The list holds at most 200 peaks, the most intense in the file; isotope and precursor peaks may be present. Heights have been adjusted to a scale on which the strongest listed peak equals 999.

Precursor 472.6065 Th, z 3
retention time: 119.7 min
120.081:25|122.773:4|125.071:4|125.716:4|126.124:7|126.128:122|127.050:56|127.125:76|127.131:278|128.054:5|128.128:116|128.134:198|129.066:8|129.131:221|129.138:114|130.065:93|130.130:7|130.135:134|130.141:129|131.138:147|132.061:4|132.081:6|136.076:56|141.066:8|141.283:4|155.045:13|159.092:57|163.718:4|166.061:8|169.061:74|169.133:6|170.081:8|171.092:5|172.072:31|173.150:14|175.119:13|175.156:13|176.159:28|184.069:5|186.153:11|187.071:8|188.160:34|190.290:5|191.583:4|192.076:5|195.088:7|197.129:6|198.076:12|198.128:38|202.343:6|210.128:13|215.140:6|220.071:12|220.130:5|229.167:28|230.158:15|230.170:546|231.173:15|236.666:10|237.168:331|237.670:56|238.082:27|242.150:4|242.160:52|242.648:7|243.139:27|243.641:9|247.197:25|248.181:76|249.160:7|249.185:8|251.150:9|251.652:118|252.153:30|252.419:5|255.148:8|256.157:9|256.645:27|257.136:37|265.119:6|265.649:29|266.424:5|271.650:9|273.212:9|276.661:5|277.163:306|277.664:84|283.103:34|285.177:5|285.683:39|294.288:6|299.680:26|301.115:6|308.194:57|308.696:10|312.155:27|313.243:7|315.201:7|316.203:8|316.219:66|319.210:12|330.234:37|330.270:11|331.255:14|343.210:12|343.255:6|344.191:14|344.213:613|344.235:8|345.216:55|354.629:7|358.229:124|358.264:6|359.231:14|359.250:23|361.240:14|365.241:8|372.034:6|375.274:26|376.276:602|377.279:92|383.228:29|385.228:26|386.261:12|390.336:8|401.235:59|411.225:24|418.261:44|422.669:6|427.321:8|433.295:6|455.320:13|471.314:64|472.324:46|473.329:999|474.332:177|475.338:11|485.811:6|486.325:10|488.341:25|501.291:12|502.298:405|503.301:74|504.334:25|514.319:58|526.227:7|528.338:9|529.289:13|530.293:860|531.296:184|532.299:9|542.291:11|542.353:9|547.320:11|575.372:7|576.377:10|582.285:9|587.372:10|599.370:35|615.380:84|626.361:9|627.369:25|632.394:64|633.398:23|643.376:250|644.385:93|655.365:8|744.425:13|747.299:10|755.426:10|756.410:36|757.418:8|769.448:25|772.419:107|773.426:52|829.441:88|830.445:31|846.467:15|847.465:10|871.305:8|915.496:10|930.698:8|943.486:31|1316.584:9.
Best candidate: [TMT6plex]-NWIEGNPK[TMT6plex] (prob. 99%)
Calculated mass: 1414.7974 Da | Precursor mass error: +0.2 ppm | Backbone bonds with an ion: 7 of 7 | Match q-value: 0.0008 | Protein's organism: Homo sapiens | Neutral mass: 1414.798 Da | Stretches of unproven order: none
Fragment ions: [(530.293, "b2"), (344.213, "b1"), (376.276, "y1"), (230.170, "whole tag"), (502.298, "a2"), (237.168, "y2²⁺"), (127.131, "reporter"), (643.376, "b3"), (129.131, "reporter"), (128.134, "reporter"), (531.296, "b2+i"), (131.138, "reporter"), (130.135, "reporter"), (130.141, "reporter"), (126.128, "reporter"), (128.128, "reporter"), (129.138, "reporter"), (772.419, "b4"), (644.385, "b3+i"), (377.279, "y1+i"), (829.441, "b5"), (615.380, "a3"), (127.125, "reporter"), (503.301, "a2+i"), (169.061, "int. EG-H2O"), (316.219, "a1"), (159.092, "W immonium"), (237.670, "y2²⁺+i"), (345.216, "b1+i"), (773.426, "b4+i"), (756.410, "y5-NH3"), (283.103, "int. EGN-H2O"), (172.072, "int. GN"), (830.445, "b5+i"), (943.486, "b6"), (627.369, "y4-NH3"), (359.250, "y1-NH3"), (231.173, "whole tag+i"), (744.425, "a4"), (455.320, "y2-H2O"), (587.372, "y3"), (755.426, "y5-H2O"), (532.299, "b2+2i"), (757.418, "y5-NH3+i"), (187.071, "int. EG"), (130.130, "reporter"), (126.124, "reporter"), (301.115, "int. EGN"), (358.264, "y1-H2O")]

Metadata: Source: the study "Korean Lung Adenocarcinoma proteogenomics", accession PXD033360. Sample: Homo sapiens. Experimental condition: material: lung tissue; clinical group: never-smoker lung adenocarcinoma without EGFR or ALK alteration; extract: tryptic peptides, high-pH reversed-phase fraction, global proteome; fraction: 6. The proteins were cleaved with trypsin. Data were collected with HCD fragmentation on Q Exactive.